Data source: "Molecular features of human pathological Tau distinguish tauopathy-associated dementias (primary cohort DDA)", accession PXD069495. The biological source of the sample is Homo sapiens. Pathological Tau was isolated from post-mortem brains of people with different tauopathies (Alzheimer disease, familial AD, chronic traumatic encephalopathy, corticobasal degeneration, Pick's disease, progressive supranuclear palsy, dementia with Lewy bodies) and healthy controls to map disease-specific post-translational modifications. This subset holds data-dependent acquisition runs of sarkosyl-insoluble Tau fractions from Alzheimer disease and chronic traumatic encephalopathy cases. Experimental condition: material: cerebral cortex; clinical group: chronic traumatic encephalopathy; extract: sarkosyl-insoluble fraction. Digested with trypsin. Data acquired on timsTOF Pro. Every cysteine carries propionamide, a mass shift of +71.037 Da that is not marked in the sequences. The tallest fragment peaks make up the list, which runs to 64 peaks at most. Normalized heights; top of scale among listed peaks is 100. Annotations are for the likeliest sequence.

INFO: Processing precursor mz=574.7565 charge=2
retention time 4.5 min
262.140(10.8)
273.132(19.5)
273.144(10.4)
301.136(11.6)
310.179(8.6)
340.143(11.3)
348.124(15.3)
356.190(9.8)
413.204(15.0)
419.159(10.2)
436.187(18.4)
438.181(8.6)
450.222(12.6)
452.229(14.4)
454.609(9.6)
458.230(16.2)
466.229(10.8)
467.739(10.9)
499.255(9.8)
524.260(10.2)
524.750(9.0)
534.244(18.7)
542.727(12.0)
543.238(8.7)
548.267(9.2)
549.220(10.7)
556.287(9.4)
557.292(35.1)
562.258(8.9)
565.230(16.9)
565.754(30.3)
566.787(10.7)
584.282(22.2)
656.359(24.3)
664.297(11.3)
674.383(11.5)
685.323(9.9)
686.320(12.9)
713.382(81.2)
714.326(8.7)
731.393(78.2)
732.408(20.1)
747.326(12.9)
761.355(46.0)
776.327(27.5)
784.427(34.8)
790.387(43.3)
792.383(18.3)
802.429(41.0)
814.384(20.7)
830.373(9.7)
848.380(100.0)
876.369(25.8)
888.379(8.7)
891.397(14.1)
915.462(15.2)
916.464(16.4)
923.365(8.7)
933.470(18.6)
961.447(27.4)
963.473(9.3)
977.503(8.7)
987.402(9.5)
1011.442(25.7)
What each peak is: y2 at 262.140, a2 at 273.132, int(SPVE) at 413.204, y3-17 at 419.159, y3 at 436.187, a5 at 556.287, y4 at 565.230, p-18^2+ at 565.754, b5 at 584.282, y5 at 664.297, y6 at 761.355, y7-18 at 830.373, y7 at 848.380, y8 at 1011.442
Matches:
  HYSPVECDK	firm, 99%
Modifications: only the fixed ones
Elemental formula: C49H73N13O17S
Error: +1.4 ppm
Share of listed intensity explained: 28%
Protein's organism: Homo sapiens